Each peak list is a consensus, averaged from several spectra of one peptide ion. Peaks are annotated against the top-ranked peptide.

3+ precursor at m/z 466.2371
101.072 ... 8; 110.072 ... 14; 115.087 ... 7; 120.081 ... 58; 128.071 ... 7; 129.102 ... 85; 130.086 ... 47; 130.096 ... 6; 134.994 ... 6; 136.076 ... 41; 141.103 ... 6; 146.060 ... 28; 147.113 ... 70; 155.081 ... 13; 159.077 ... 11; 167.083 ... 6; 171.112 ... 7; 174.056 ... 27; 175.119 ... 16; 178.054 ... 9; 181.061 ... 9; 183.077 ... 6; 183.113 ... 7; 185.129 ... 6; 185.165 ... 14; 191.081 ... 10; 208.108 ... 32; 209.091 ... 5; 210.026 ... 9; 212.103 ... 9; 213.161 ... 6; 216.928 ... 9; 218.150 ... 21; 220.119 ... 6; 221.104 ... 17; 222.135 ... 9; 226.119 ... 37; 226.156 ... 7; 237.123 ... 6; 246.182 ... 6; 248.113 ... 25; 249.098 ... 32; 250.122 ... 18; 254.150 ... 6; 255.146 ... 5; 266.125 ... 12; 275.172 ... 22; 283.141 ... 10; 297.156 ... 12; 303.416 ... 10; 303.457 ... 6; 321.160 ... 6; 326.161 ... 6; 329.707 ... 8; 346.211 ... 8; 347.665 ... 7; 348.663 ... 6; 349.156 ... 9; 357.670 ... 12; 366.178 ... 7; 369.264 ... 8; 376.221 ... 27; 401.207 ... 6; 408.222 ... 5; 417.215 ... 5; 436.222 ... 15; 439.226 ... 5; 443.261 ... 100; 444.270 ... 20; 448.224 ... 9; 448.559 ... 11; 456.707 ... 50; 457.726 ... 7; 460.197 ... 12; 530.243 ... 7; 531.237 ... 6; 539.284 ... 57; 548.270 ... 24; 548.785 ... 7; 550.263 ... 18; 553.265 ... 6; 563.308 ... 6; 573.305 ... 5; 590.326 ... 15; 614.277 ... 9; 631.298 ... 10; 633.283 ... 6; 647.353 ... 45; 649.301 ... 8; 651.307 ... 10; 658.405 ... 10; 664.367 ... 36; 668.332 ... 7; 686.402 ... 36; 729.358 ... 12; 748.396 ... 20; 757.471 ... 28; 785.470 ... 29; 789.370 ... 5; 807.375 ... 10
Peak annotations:
147.113  y(1) +K
218.150  y(2) +A
346.211  y(3) +Q
443.261  y(4) +P
222.135  y(4)^2+
590.326  y(5) +F
647.353  y(6) +G
748.396  y(7) +T
266.125  b(2) +QH
649.301  b(7)
807.375  b(9) +TG
129.102  y(1)-H2O
130.086  y(1)-NH3
573.305  y(5)-NH3
248.113  b(2)-H2O
249.098  b(2)-NH3
460.197  b(5)-NH3
530.243  b(6)-H2O
531.237  b(6)-NH3
631.298  b(7)-H2O
789.370  b(9)-H2O
101.072  a(1)
212.103  int. PGG
283.141  int. PGGA
297.156  int. PQA
349.156  int. HPGG
110.072  immonium H
120.081  immonium F
444.270  y(4) 13C
Candidate: QHPGGATTGFPQAK [firm, 99%]
Mods: none
Elemental formula: C61H93N19O19
Monoisotopic mass: 1395.6895 Da
Intensity explained: 42%
Backbone bonds with an ion: 8 of 13

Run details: Biological source: Escherichia coli. The method of fragmentation was HCD.